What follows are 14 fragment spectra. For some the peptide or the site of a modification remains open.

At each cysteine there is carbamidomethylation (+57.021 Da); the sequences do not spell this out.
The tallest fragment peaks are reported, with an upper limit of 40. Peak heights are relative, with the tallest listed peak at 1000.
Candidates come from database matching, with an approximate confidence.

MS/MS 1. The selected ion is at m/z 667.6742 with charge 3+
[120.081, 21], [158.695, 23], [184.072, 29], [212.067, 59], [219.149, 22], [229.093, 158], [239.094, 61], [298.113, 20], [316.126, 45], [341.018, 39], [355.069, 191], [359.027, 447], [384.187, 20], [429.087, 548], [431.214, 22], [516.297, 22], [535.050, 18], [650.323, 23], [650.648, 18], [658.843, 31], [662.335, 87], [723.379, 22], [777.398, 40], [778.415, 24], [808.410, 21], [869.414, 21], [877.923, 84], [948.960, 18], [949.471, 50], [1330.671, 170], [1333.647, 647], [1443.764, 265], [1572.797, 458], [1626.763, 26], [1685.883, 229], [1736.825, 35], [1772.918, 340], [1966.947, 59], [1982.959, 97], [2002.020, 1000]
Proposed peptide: NNSLEIDQTENVKPMLR (very likely, 90%)
Monoisotopic mass: 1999.9997 Da
Precursor error: +0.5 ppm
Protein: Transcription factor TFIIIB component B'' homolog (BDP1, A6H8Y1)
Location: 597-613
Peak labels:
[120.081, 21] = n/a, [158.695, 23] = n/a, [184.072, 29] = n/a, [212.067, 59] = b2-17, [219.149, 22] = n/a, [229.093, 158] = b2, [239.094, 61] = n/a, [298.113, 20] = b3-18, [316.126, 45] = b3, [341.018, 39] = n/a, [355.069, 191] = n/a, [359.027, 447] = n/a, [384.187, 20] = n/a, [429.087, 548] = n/a, [431.214, 22] = n/a, [516.297, 22] = y4, [535.050, 18] = n/a, [650.323, 23] = n/a, [650.648, 18] = n/a, [658.843, 31] = n/a, [662.335, 87] = n/a, [723.379, 22] = n/a, [777.398, 40] = n/a, [778.415, 24] = n/a, [808.410, 21] = n/a, [869.414, 21] = n/a, [877.923, 84] = n/a, [948.960, 18] = n/a, [949.471, 50] = n/a, [1330.671, 170] = y11, [1333.647, 647] = n/a, [1443.764, 265] = y12, [1572.797, 458] = y13, [1626.763, 26] = n/a, [1685.883, 229] = y14, [1736.825, 35] = n/a, [1772.918, 340] = y15, [1966.947, 59] = n/a, [1982.959, 97] = n/a, [2002.020, 1000] = n/a

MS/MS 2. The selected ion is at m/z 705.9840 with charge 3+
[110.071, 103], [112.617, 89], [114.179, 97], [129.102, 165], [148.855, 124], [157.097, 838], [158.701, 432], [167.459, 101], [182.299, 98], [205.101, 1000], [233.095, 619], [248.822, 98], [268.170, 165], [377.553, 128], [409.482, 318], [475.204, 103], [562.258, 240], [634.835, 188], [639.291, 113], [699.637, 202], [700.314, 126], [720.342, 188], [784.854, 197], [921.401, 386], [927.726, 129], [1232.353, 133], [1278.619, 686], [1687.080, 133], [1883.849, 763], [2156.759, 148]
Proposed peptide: TMTTNSSDPFLNSGTYHSR (toss-up, 60%); something else (toss-up, 40%)
Peak labels:
[110.071, 103] = imm H, [112.617, 89] = n/a, [114.179, 97] = n/a, [129.102, 165] = n/a, [148.855, 124] = n/a, [157.097, 838] = n/a, [158.701, 432] = n/a, [167.459, 101] = n/a, [182.299, 98] = n/a, [205.101, 1000] = a2, [233.095, 619] = b2, [248.822, 98] = n/a, [268.170, 165] = n/a, [377.553, 128] = n/a, [409.482, 318] = n/a, [475.204, 103] = n/a, [562.258, 240] = n/a, [634.835, 188] = n/a, [639.291, 113] = n/a, [699.637, 202] = n/a, [700.314, 126] = precursor-17^3, [720.342, 188] = y6, [784.854, 197] = n/a, [921.401, 386] = n/a, [927.726, 129] = n/a, [1232.353, 133] = n/a, [1278.619, 686] = y11, [1687.080, 133] = n/a, [1883.849, 763] = y17, [2156.759, 148] = n/a

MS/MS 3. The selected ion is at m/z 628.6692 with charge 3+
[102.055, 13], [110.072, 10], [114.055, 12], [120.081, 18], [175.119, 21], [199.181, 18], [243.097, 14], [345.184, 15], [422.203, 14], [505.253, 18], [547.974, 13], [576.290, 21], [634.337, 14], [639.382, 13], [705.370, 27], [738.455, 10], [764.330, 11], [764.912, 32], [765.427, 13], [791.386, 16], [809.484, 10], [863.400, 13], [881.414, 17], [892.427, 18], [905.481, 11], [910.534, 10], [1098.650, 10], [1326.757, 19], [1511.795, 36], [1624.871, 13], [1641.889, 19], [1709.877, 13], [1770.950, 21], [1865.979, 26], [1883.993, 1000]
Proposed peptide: [Acetyl]-AEISDLDRQIEQLRR (very likely, 90%)
Monoisotopic mass: 1882.9861 Da
Precursor error: -0.2 ppm
Protein: Serine/threonine-protein phosphatase 4 catalytic subunit (PPP4C, P60510)
Location: 2-16
Peak labels:
[102.055, 13] = imm E, [110.072, 10] = n/a, [114.055, 12] = b1, [120.081, 18] = n/a, [175.119, 21] = y1, [199.181, 18] = n/a, [243.097, 14] = b2, [345.184, 15] = n/a, [422.203, 14] = n/a, [505.253, 18] = n/a, [547.974, 13] = y13^3, [576.290, 21] = n/a, [634.337, 14] = n/a, [639.382, 13] = n/a, [705.370, 27] = n/a, [738.455, 10] = n/a, [764.330, 11] = n/a, [764.912, 32] = y12^2, [765.427, 13] = n/a, [791.386, 16] = n/a, [809.484, 10] = n/a, [863.400, 13] = n/a, [881.414, 17] = n/a, [892.427, 18] = n/a, [905.481, 11] = n/a, [910.534, 10] = n/a, [1098.650, 10] = y8, [1326.757, 19] = y10, [1511.795, 36] = y12-17, [1624.871, 13] = y13-17, [1641.889, 19] = y13, [1709.877, 13] = b14, [1770.950, 21] = y14, [1865.979, 26] = n/a, [1883.993, 1000] = precursor

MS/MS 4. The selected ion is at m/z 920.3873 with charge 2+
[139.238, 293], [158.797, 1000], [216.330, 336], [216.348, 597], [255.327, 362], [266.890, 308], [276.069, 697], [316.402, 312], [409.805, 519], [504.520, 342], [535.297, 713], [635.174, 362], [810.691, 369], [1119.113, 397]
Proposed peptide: MDCDPQM[Oxidation]HVKM[Oxidation]CKK (long shot, 30%); M[Oxidation]DCDPQM[Oxidation]HVKMCKK (long shot, 20%); M[Oxidation]DCDPQMHVKM[Oxidation]CKK (long shot, 10%); something else (toss-up, 40%)
The fragments leave the site open.
Peak labels (top candidate): no ion series assigned

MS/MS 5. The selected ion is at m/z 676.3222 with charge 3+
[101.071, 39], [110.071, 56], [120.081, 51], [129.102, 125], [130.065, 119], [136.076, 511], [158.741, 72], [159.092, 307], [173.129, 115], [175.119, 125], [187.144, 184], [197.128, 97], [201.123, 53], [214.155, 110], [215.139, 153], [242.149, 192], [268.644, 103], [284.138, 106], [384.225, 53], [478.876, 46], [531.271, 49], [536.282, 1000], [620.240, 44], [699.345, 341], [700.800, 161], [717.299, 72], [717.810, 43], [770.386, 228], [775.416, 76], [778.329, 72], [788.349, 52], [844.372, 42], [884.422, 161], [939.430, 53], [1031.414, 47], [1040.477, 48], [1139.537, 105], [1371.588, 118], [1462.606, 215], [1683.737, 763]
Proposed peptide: AALQVEEESWNAYPYTR (very likely, 90%)
Monoisotopic mass: 2025.9432 Da
Precursor error: +0.8 ppm
Protein: Membrane-associated phosphatidylinositol transfer protein 1 (PITPNM1, O00562)
Location: 80-96
Peak labels:
[101.071, 39] = imm Q, [110.071, 56] = n/a, [120.081, 51] = n/a, [129.102, 125] = n/a, [130.065, 119] = n/a, [136.076, 511] = imm Y, [158.741, 72] = n/a, [159.092, 307] = imm W, [173.129, 115] = n/a, [175.119, 125] = y1, [187.144, 184] = n/a, [197.128, 97] = n/a, [201.123, 53] = n/a, [214.155, 110] = LQ-28 internal, [215.139, 153] = n/a, [242.149, 192] = LQ internal, [268.644, 103] = y4^2, [284.138, 106] = n/a, [384.225, 53] = b4, [478.876, 46] = n/a, [531.271, 49] = n/a, [536.282, 1000] = y4, [620.240, 44] = n/a, [699.345, 341] = y5, [700.800, 161] = n/a, [717.299, 72] = n/a, [717.810, 43] = n/a, [770.386, 228] = y6, [775.416, 76] = n/a, [778.329, 72] = n/a, [788.349, 52] = n/a, [844.372, 42] = n/a, [884.422, 161] = y7, [939.430, 53] = n/a, [1031.414, 47] = n/a, [1040.477, 48] = n/a, [1139.537, 105] = n/a, [1371.588, 118] = n/a, [1462.606, 215] = n/a, [1683.737, 763] = n/a

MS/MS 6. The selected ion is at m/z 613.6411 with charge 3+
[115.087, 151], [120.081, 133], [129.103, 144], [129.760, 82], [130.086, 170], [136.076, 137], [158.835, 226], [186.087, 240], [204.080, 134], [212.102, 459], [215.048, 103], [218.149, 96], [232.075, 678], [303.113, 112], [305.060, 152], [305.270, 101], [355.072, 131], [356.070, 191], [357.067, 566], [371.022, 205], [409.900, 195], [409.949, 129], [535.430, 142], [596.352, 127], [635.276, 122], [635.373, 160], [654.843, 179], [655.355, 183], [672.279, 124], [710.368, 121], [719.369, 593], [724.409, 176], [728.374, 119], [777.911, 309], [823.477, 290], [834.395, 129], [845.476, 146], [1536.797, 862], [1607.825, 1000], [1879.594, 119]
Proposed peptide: ACAVENEELVQHLGAAK (near certain, 99%)
Monoisotopic mass: 1837.8992 Da
Precursor error: +1.2 ppm
Protein: Trafficking kinesin-binding protein 1 (TRAK1, Q9UPV9)
Location: 300-316
Peak labels:
[115.087, 151] = n/a, [120.081, 133] = n/a, [129.103, 144] = y1-18, [129.760, 82] = n/a, [130.086, 170] = y1-17, [136.076, 137] = n/a, [158.835, 226] = n/a, [186.087, 240] = n/a, [204.080, 134] = a2, [212.102, 459] = n/a, [215.048, 103] = n/a, [218.149, 96] = y2, [232.075, 678] = b2, [303.113, 112] = b3, [305.060, 152] = n/a, [305.270, 101] = n/a, [355.072, 131] = n/a, [356.070, 191] = n/a, [357.067, 566] = n/a, [371.022, 205] = n/a, [409.900, 195] = n/a, [409.949, 129] = n/a, [535.430, 142] = n/a, [596.352, 127] = y6, [635.276, 122] = n/a, [635.373, 160] = n/a, [654.843, 179] = y12^2, [655.355, 183] = n/a, [672.279, 124] = n/a, [710.368, 121] = y13-18^2, [719.369, 593] = y13^2, [724.409, 176] = y7, [728.374, 119] = n/a, [777.911, 309] = n/a, [823.477, 290] = y8, [834.395, 129] = n/a, [845.476, 146] = n/a, [1536.797, 862] = y14, [1607.825, 1000] = y15, [1879.594, 119] = n/a

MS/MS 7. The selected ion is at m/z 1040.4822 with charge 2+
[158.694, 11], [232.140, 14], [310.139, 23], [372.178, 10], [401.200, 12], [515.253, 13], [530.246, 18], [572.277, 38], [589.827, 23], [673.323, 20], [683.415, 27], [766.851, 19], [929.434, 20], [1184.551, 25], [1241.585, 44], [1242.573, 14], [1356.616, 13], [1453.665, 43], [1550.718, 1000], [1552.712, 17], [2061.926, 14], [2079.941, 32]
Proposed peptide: ASLEEPPDGPSAGQATGPGEGR (near certain, 99%)
Monoisotopic mass: 2078.9505 Da
Precursor error: -0.3 ppm
Protein: Phosphatidylserine synthase 2 (PTDSS2, Q9BVG9)
Location: 23-44
Peak labels:
[158.694, 11] = n/a, [232.140, 14] = y2, [310.139, 23] = PPD internal, [372.178, 10] = LEE internal, [401.200, 12] = b4, [515.253, 13] = y5, [530.246, 18] = b5, [572.277, 38] = y6, [589.827, 23] = n/a, [673.323, 20] = y7, [683.415, 27] = n/a, [766.851, 19] = y17-18^2, [929.434, 20] = y10, [1184.551, 25] = y13, [1241.585, 44] = y14, [1242.573, 14] = n/a, [1356.616, 13] = y15, [1453.665, 43] = y16, [1550.718, 1000] = y17, [1552.712, 17] = n/a, [2061.926, 14] = n/a, [2079.941, 32] = precursor

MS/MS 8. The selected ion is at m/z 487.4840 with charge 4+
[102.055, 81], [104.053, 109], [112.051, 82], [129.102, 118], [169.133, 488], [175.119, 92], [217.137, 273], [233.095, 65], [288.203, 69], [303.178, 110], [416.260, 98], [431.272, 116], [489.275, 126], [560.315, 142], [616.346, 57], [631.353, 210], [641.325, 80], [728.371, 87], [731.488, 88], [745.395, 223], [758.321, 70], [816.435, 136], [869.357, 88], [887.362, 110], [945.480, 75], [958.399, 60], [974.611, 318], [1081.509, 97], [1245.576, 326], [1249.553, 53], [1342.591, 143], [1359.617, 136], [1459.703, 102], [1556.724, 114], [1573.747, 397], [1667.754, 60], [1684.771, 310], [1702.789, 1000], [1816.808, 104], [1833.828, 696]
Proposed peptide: LMENGRWDEANAEKQR (near certain, 99%)
Monoisotopic mass: 1945.9065 Da
Precursor error: +0.2 ppm
Protein: Oxysterol-binding protein 1 (OSBP, P22059)
Location: 723-738
Peak labels:
[102.055, 81] = imm E, [104.053, 109] = imm M, [112.051, 82] = n/a, [129.102, 118] = n/a, [169.133, 488] = n/a, [175.119, 92] = y1, [217.137, 273] = a2, [233.095, 65] = n/a, [288.203, 69] = n/a, [303.178, 110] = y2, [416.260, 98] = n/a, [431.272, 116] = y3, [489.275, 126] = n/a, [560.315, 142] = y4, [616.346, 57] = n/a, [631.353, 210] = y5, [641.325, 80] = n/a, [728.371, 87] = y6-17, [731.488, 88] = n/a, [745.395, 223] = y6, [758.321, 70] = n/a, [816.435, 136] = y7, [869.357, 88] = n/a, [887.362, 110] = n/a, [945.480, 75] = y8, [958.399, 60] = n/a, [974.611, 318] = n/a, [1081.509, 97] = n/a, [1245.576, 326] = n/a, [1249.553, 53] = n/a, [1342.591, 143] = n/a, [1359.617, 136] = n/a, [1459.703, 102] = y12, [1556.724, 114] = y13-17, [1573.747, 397] = y13, [1667.754, 60] = n/a, [1684.771, 310] = y14-18, [1702.789, 1000] = y14, [1816.808, 104] = y15-17, [1833.828, 696] = y15

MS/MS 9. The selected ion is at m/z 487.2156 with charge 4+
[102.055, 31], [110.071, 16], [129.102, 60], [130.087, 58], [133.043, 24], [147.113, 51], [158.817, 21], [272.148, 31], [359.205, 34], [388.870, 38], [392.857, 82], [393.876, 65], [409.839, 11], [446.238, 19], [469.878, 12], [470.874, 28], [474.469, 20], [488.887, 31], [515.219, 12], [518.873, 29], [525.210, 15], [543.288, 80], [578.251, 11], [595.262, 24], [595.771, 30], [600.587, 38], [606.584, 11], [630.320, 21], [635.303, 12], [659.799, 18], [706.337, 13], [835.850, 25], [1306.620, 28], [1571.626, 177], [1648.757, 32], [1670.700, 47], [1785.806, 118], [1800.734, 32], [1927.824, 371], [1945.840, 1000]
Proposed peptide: CHRGPCETCRQEVEK (very likely, 90%)
Monoisotopic mass: 1944.8353 Da
Precursor error: -1.0 ppm
Protein: NF-X1-type zinc finger protein NFXL1 (NFXL1, Q6ZNB6)
Location: 433-447
Peak labels:
[102.055, 31] = imm E, [110.071, 16] = imm H, [129.102, 60] = y1-18, [130.087, 58] = y1-17, [133.043, 24] = a1, [147.113, 51] = y1, [158.817, 21] = n/a, [272.148, 31] = n/a, [359.205, 34] = n/a, [388.870, 38] = n/a, [392.857, 82] = n/a, [393.876, 65] = n/a, [409.839, 11] = n/a, [446.238, 19] = n/a, [469.878, 12] = n/a, [470.874, 28] = n/a, [474.469, 20] = n/a, [488.887, 31] = n/a, [515.219, 12] = n/a, [518.873, 29] = n/a, [525.210, 15] = n/a, [543.288, 80] = n/a, [578.251, 11] = n/a, [595.262, 24] = n/a, [595.771, 30] = n/a, [600.587, 38] = b14^3, [606.584, 11] = n/a, [630.320, 21] = n/a, [635.303, 12] = n/a, [659.799, 18] = n/a, [706.337, 13] = n/a, [835.850, 25] = b13^2, [1306.620, 28] = n/a, [1571.626, 177] = b12, [1648.757, 32] = y13, [1670.700, 47] = b13, [1785.806, 118] = y14, [1800.734, 32] = n/a, [1927.824, 371] = n/a, [1945.840, 1000] = precursor

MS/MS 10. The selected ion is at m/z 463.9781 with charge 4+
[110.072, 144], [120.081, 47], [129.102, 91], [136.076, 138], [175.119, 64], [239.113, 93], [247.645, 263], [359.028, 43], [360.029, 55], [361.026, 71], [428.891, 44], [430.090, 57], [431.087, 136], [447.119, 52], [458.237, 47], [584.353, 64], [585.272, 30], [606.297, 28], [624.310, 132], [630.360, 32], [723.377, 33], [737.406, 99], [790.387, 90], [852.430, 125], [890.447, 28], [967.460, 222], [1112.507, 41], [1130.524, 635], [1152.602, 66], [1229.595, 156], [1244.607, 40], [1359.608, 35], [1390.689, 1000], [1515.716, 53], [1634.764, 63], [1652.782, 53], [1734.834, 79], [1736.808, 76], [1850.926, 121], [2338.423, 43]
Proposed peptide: VTHTGQVYDDKDYRR (near certain, 99%)
Monoisotopic mass: 1851.8864 Da
Precursor error: -1.7 ppm
Protein: NADH dehydrogenase [ubiquinone] iron-sulfur protein 6, mitochondrial (NDUFS6, O75380)
Location: 39-53
Peak labels:
[110.072, 144] = imm H, [120.081, 47] = n/a, [129.102, 91] = n/a, [136.076, 138] = imm Y, [175.119, 64] = y1, [239.113, 93] = TH internal, [247.645, 263] = y3^2, [359.028, 43] = n/a, [360.029, 55] = n/a, [361.026, 71] = n/a, [428.891, 44] = n/a, [430.090, 57] = n/a, [431.087, 136] = n/a, [447.119, 52] = n/a, [458.237, 47] = n/a, [584.353, 64] = n/a, [585.272, 30] = n/a, [606.297, 28] = b6-18, [624.310, 132] = b6, [630.360, 32] = n/a, [723.377, 33] = b7, [737.406, 99] = y5, [790.387, 90] = n/a, [852.430, 125] = y6, [890.447, 28] = n/a, [967.460, 222] = y7, [1112.507, 41] = y8-18, [1130.524, 635] = y8, [1152.602, 66] = n/a, [1229.595, 156] = y9, [1244.607, 40] = n/a, [1359.608, 35] = b12, [1390.689, 1000] = n/a, [1515.716, 53] = y12, [1634.764, 63] = y13-18, [1652.782, 53] = y13, [1734.834, 79] = n/a, [1736.808, 76] = y14-17, [1850.926, 121] = n/a, [2338.423, 43] = n/a

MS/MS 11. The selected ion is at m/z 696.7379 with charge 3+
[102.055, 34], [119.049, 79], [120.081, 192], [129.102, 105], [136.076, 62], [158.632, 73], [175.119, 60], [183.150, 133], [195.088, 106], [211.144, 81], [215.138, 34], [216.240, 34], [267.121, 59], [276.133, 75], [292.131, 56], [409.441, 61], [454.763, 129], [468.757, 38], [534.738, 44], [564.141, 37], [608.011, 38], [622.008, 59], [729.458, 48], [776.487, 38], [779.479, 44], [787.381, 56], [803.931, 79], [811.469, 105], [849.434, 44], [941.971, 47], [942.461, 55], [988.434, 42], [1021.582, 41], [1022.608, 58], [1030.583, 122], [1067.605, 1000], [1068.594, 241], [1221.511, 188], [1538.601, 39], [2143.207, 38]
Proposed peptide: EINKVGVAPLPAIRPQLCL (toss-up, 60%); something else (toss-up, 40%)
Peak labels:
[102.055, 34] = a1, [119.049, 79] = n/a, [120.081, 192] = n/a, [129.102, 105] = n/a, [136.076, 62] = n/a, [158.632, 73] = n/a, [175.119, 60] = n/a, [183.150, 133] = n/a, [195.088, 106] = n/a, [211.144, 81] = n/a, [215.138, 34] = a2, [216.240, 34] = n/a, [267.121, 59] = n/a, [276.133, 75] = n/a, [292.131, 56] = y2, [409.441, 61] = n/a, [454.763, 129] = b9^2, [468.757, 38] = n/a, [534.738, 44] = n/a, [564.141, 37] = n/a, [608.011, 38] = n/a, [622.008, 59] = n/a, [729.458, 48] = n/a, [776.487, 38] = n/a, [779.479, 44] = n/a, [787.381, 56] = n/a, [803.931, 79] = n/a, [811.469, 105] = b8, [849.434, 44] = n/a, [941.971, 47] = n/a, [942.461, 55] = n/a, [988.434, 42] = n/a, [1021.582, 41] = n/a, [1022.608, 58] = n/a, [1030.583, 122] = n/a, [1067.605, 1000] = y9, [1068.594, 241] = n/a, [1221.511, 188] = n/a, [1538.601, 39] = n/a, [2143.207, 38] = n/a

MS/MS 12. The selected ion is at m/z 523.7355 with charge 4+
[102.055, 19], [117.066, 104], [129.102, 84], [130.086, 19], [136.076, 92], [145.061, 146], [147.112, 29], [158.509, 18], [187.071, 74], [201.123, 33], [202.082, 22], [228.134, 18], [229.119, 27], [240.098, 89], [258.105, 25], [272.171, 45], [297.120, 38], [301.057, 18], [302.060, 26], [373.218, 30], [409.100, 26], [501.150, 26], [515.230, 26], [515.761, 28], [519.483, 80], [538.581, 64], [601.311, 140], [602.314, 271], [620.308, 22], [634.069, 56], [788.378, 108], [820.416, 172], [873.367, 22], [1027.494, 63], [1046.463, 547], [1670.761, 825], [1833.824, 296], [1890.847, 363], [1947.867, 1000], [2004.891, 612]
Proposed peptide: SGEPACTMDQARGLDDAAAR (toss-up, 40%); something else (toss-up, 60%)
Peak labels:
[102.055, 19] = imm E, [117.066, 104] = a2, [129.102, 84] = n/a, [130.086, 19] = n/a, [136.076, 92] = n/a, [145.061, 146] = b2, [147.112, 29] = n/a, [158.509, 18] = n/a, [187.071, 74] = n/a, [201.123, 33] = n/a, [202.082, 22] = n/a, [228.134, 18] = n/a, [229.119, 27] = n/a, [240.098, 89] = n/a, [258.105, 25] = n/a, [272.171, 45] = n/a, [297.120, 38] = n/a, [301.057, 18] = n/a, [302.060, 26] = n/a, [373.218, 30] = n/a, [409.100, 26] = n/a, [501.150, 26] = n/a, [515.230, 26] = n/a, [515.761, 28] = n/a, [519.483, 80] = precursor-17^4, [538.581, 64] = n/a, [601.311, 140] = n/a, [602.314, 271] = n/a, [620.308, 22] = n/a, [634.069, 56] = n/a, [788.378, 108] = y8, [820.416, 172] = n/a, [873.367, 22] = n/a, [1027.494, 63] = n/a, [1046.463, 547] = precursor^2, [1670.761, 825] = n/a, [1833.824, 296] = n/a, [1890.847, 363] = n/a, [1947.867, 1000] = y18, [2004.891, 612] = y19

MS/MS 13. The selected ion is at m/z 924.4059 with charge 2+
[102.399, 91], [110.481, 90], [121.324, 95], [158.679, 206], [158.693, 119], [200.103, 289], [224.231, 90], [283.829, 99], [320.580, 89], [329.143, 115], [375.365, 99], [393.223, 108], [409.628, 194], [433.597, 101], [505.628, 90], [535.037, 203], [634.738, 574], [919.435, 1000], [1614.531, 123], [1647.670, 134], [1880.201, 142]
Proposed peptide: AQEYDSSFPNWEFAR as its M+1 isotope (likely, 80%); something else (long shot, 20%)
Peak labels:
[102.399, 91] = n/a, [110.481, 90] = n/a, [121.324, 95] = n/a, [158.679, 206] = n/a, [158.693, 119] = n/a, [200.103, 289] = b2, [224.231, 90] = n/a, [283.829, 99] = n/a, [320.580, 89] = n/a, [329.143, 115] = b3, [375.365, 99] = n/a, [393.223, 108] = y3, [409.628, 194] = n/a, [433.597, 101] = n/a, [505.628, 90] = n/a, [535.037, 203] = n/a, [634.738, 574] = n/a, [919.435, 1000] = y7, [1614.531, 123] = n/a, [1647.670, 134] = n/a, [1880.201, 142] = n/a

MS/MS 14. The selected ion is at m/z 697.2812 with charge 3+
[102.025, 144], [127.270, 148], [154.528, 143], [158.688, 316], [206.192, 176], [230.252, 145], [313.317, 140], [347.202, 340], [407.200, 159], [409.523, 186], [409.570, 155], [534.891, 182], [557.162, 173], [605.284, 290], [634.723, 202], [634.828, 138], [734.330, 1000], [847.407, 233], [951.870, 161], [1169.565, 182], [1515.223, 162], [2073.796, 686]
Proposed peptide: CTSCNEM[Oxidation]NPPLPSHCNR (toss-up, 60%); something else (toss-up, 40%)
Peak labels:
[102.025, 144] = n/a, [127.270, 148] = n/a, [154.528, 143] = n/a, [158.688, 316] = n/a, [206.192, 176] = n/a, [230.252, 145] = n/a, [313.317, 140] = n/a, [347.202, 340] = n/a, [407.200, 159] = n/a, [409.523, 186] = n/a, [409.570, 155] = n/a, [534.891, 182] = n/a, [557.162, 173] = n/a, [605.284, 290] = n/a, [634.723, 202] = n/a, [634.828, 138] = n/a, [734.330, 1000] = y12^2, [847.407, 233] = n/a, [951.870, 161] = n/a, [1169.565, 182] = n/a, [1515.223, 162] = n/a, [2073.796, 686] = n/a

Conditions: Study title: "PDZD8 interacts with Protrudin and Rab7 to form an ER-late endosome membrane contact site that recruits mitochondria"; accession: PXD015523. Biological source: Homo sapiens. The study identifies interaction partners of the ER protein PDZD8 and of Protrudin (ZFYVE27) to characterise an ER–late endosome membrane contact site. Endogenous proteins were immunoprecipitated from crosslinked HCT116 cells with anti-PDZD8 or anti-Protrudin antibodies, or without antibody as control, in three biological replicates each, and analysed by label-free mass spectrometry. Enzyme: trypsin. Instrument used: Q Exactive Plus. The software merged each recognised isotope cluster into one peak at charge 1.